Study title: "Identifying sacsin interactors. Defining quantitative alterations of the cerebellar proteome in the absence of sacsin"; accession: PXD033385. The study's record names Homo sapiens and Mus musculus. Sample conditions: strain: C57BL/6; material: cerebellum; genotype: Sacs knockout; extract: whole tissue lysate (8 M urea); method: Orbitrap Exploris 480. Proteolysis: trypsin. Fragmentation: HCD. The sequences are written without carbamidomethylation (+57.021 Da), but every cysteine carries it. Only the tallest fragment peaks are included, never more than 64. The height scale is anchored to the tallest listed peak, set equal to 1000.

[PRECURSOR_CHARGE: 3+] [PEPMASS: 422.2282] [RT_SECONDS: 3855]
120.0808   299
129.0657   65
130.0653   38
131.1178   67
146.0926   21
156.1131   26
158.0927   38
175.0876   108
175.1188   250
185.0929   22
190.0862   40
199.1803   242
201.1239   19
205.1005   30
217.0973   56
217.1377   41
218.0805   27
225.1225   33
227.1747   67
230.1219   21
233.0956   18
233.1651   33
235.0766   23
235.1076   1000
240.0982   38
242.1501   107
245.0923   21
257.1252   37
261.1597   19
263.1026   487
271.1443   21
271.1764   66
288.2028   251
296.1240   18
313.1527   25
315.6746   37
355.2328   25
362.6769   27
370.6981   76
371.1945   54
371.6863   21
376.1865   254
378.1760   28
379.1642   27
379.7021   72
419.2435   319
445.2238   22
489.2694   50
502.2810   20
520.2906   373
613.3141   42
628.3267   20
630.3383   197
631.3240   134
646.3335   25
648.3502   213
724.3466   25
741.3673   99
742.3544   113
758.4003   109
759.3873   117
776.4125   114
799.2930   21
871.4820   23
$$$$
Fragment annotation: [(175.1188, "y1 +R"), (288.2028, "y2 +L"), (419.2435, "y3 +M"), (520.2906, "y4 +T"), (648.3502, "y5 +Q"), (776.4125, "y6 +Q"), (263.1026, "b2 +DF"), (376.1865, "b3 +L"), (489.2694, "b4 +L"), (158.0927, "y1-NH3"), (271.1764, "y2-NH3"), (502.2810, "y4-H2O"), (630.3383, "y5-H2O"), (631.3240, "y5-NH3"), (315.6746, "y5-H2O(2+)"), (758.4003, "y6-H2O"), (759.3873, "y6-NH3"), (379.7021, "y6-H2O(2+)"), (871.4820, "y7-H2O"), (245.0923, "b2-H2O"), (235.1076, "a2"), (199.1803, "int. LL-CO"), (205.1005, "int. TM-CO"), (227.1747, "int. LL"), (233.0956, "int. TM"), (233.1651, "int. FL-CO"), (242.1501, "int. LQ"), (257.1252, "int. QQ"), (261.1597, "int. FL"), (355.2328, "int. LLQ"), (120.0808, "imm. F")]
Proposed peptides:
#1 DFLLQQTMLR | 99%
PTMs: none | Molecular formula: C56H93N15O16S | Error: -1.4 ppm | Intensity explained: 79% | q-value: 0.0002 | Residues whose order the peaks leave open: D1-F2